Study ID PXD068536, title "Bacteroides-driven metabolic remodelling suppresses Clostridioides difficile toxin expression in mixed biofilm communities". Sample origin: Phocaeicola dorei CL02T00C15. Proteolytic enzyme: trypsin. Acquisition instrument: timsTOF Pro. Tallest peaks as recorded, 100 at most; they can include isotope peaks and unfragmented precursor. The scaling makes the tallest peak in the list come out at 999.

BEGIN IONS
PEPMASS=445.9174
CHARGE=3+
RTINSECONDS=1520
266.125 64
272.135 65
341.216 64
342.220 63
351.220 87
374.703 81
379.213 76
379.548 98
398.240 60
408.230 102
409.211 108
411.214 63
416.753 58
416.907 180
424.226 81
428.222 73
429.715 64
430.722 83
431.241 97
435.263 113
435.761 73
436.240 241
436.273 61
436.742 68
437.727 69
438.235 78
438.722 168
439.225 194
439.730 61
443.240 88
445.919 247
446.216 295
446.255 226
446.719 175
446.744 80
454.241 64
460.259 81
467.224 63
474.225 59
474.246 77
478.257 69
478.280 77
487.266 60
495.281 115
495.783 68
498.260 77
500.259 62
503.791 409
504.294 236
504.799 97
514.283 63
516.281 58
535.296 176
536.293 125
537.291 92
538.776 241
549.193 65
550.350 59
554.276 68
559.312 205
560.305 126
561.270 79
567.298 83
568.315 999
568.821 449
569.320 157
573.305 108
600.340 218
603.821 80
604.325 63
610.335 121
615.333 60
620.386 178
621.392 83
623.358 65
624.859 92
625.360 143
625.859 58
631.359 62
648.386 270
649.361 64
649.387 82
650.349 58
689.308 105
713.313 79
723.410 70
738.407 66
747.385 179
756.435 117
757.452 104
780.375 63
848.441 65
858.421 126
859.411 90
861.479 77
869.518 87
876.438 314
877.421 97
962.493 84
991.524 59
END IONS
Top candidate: SLEHIRPENIK
Certainty: 0.99
Chemical formula: C58H98N18O18 | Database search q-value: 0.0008 | Order taken from the database: P7-E8, I10-K11
Marked peaks: {"600.340": "y5+", "756.435": "y6+", "869.518": "y7+", "435.263": "y7++", "503.791": "y8++", "568.315": "y9++", "379.213": "y9+++", "624.859": "y10++", "416.907": "y10+++", "467.224": "b4+", "962.493": "b8+", "538.776": "b9++", "495.281": "y8-NH3++", "559.312": "y9-H2O++", "408.230": "b7-H2O++", "445.919": "precursor+++", "536.293": "internal-EHIR", "379.548": "y9+++ isotope", "435.761": "y7++ isotope", "446.255": "precursor+++ isotope", "495.783": "y8-NH3++ isotope", "504.294": "y8++ isotope", "504.799": "y8++ 2nd isotope", "568.821": "y9++ isotope", "569.320": "y9++ 2nd isotope"}